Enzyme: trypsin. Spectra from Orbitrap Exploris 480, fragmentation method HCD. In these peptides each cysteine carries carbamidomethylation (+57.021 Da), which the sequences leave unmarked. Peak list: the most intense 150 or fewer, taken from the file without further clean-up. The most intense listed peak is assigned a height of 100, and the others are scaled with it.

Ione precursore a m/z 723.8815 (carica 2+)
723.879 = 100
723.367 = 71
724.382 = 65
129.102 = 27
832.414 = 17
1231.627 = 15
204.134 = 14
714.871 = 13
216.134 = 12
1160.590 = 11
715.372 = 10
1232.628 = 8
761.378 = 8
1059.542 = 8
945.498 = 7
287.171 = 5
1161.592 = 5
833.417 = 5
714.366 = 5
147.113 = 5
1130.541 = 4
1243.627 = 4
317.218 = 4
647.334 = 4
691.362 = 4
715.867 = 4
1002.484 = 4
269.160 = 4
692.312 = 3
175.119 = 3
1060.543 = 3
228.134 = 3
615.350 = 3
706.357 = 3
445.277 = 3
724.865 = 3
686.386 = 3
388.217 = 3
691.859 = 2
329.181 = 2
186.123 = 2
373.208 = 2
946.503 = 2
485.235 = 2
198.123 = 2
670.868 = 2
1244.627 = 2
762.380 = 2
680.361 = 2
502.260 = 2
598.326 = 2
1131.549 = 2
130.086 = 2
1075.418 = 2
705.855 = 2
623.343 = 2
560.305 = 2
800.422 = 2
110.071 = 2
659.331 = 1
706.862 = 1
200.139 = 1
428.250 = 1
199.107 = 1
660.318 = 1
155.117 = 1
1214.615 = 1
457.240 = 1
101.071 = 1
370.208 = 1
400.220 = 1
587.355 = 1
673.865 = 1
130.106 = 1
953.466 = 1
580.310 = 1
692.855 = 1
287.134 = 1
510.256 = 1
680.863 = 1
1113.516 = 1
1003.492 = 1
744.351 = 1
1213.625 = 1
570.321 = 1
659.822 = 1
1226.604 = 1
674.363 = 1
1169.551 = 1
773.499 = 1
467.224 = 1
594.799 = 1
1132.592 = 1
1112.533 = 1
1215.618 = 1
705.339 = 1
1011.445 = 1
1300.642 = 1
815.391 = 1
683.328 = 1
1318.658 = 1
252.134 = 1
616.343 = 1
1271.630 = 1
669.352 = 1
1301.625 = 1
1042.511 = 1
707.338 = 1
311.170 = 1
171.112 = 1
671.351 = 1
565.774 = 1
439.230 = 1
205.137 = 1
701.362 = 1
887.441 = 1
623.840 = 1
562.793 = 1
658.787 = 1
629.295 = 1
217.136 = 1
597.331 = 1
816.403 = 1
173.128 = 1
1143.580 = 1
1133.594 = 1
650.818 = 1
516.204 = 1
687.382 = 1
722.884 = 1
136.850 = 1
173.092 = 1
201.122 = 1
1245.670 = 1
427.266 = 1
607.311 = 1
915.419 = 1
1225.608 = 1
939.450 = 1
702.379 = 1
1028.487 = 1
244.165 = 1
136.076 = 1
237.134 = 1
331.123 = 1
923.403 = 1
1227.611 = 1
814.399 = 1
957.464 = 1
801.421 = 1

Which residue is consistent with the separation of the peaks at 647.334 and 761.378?
It works out to 114.044, which fits asparagine (N) (residue mass 114.043).

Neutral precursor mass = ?
Subtract 1.00728 from the m/z and multiply the result by 2: 1445.748 Da.

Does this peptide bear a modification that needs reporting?
Nope.

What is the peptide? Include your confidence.
SKATNLANSDQIGK
P(correct): 99%

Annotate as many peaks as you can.
m/z 723.88: p 2+
m/z 724.38: p 2+ iso1
m/z 129.10: y1-H2O
m/z 832.41: y8
m/z 1231.63: y12
m/z 204.13: y2
m/z 714.87: p-H2O 2+
m/z 216.13: b2
m/z 1160.59: y11
m/z 715.37: p-H2O 2+ iso1
m/z 1232.63: y12 iso1
m/z 761.38: y7
m/z 1059.54: y10
m/z 945.50: y9
m/z 287.17: b3
m/z 1161.59: y11 iso1
m/z 833.42: y8 iso1
m/z 147.11: y1
m/z 1130.54: b11
m/z 1243.63: b12
m/z 317.22: y3
m/z 647.33: y6
m/z 715.87: p-H2O 2+ iso2
m/z 1002.48: b10
m/z 269.16: b3-H2O
m/z 1060.54: y10 iso1
m/z 228.13: int. NL
m/z 615.35: b6
m/z 445.28: y4
m/z 686.39: b7
m/z 388.22: b4
m/z 329.18: int. TNL
m/z 186.12: y2-H2O
m/z 946.50: y9 iso1
m/z 485.24: b5-NH3
m/z 198.12: b2-H2O
m/z 1244.63: b12 iso1
m/z 762.38: y7 iso1
m/z 680.36: y13 2+
m/z 502.26: b5
m/z 1131.55: b11 iso1
m/z 130.09: y1-NH3
m/z 560.31: y5
m/z 800.42: b8
m/z 200.14: int. KA
m/z 428.25: y4-NH3
m/z 199.11: b2-NH3
m/z 101.07: imm(Q)
m/z 370.21: b4-H2O
m/z 400.22: int. ATNL
m/z 130.11: y1-H2O iso1
m/z 287.13: int. ATN
m/z 680.86: y13 2+ iso1
m/z 1113.52: b11-NH3
m/z 1003.49: b10 iso1
m/z 744.35: y7-NH3
m/z 1213.63: y12-H2O
m/z 1226.60: b12-NH3
m/z 1112.53: b11-H2O
m/z 1300.64: b13
m/z 815.39: y8-NH3
m/z 669.35: b7-NH3
m/z 1042.51: y10-NH3
m/z 311.17: int. TNL-H2O
m/z 171.11: int. IG
m/z 671.35: y13-H2O 2+
m/z 565.77: b11 2+
m/z 205.14: y2 iso1
m/z 217.14: b2 iso1
m/z 597.33: b6-H2O
m/z 173.09: int. AT
m/z 427.27: y4-H2O
m/z 607.31: y12-H2O 2+
m/z 1225.61: b12-H2O
m/z 331.12: int. SDQ
m/z 1227.61: b12-NH3 iso1
m/z 814.40: y8-H2O
m/z 801.42: b8 iso1
Likely also present: M(+15.99)MDTHDTNLPEK (2+), giving y3 373.21, y7 816.40, y8 953.47, b9 1075.42